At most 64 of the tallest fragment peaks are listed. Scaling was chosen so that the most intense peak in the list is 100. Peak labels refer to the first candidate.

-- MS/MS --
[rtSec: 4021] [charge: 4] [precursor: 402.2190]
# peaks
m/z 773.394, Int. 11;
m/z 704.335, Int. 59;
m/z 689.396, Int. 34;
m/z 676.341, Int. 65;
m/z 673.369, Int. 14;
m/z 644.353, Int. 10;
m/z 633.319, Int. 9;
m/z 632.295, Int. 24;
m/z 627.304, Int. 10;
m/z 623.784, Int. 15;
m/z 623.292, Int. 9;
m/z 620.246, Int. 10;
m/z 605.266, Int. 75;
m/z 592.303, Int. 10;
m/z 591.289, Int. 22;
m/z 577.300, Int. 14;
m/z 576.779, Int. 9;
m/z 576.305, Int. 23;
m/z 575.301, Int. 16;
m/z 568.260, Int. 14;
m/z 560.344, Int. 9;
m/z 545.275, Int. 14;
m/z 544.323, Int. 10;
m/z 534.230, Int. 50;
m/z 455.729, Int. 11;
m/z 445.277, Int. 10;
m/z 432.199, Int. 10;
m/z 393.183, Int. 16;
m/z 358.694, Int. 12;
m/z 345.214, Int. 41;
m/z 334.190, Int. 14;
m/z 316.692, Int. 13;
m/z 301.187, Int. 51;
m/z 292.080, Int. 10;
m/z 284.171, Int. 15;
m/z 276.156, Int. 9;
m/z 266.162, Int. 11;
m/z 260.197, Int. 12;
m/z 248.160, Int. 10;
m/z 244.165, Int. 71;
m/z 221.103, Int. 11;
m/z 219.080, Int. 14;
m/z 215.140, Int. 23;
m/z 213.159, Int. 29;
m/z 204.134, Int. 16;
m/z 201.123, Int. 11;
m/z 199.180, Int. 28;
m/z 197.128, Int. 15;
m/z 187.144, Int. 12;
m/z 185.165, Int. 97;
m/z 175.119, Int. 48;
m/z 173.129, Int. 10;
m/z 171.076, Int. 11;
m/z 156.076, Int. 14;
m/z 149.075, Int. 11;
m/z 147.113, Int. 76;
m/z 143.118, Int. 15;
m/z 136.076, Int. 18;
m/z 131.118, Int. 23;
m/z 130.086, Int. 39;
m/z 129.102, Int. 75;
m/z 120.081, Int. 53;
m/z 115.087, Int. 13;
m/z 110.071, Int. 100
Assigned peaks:
  147.113 y1
  284.171 y2
  545.275 y4
  644.353 y5
  773.394 y6
  455.729 y7++
  576.779 y10++
  213.159 b2
  129.102 y1-H2O
  130.086 y1-NH3
  266.162 y2-H2O
  568.260 y10-NH3++
  632.295 y11-NH3++
  185.165 a2
  110.071 Imm-H
  120.081 Imm-F
Candidates, best first: {"LVLQNGAHEVFNHK": 0.99}
PTMs: none; Molecular formula: C72H112N22O20; Theoretical neutral mass: 1604.8423 Da; Error: +2.8 ppm; Share of listed intensity explained: 37%; Backbone bonds with an ion: 8 of 13; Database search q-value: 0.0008; Protein: Quinone oxidoreductase (Cryz, P47199); Residues: 188-201; Measured neutral mass: 1604.847 Da

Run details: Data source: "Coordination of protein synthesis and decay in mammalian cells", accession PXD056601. organism=Mus musculus. Enzyme used for proteolysis: trypsin. The peptide ions were fragmented by HCD; the mass spectrometer was Orbitrap Exploris 480.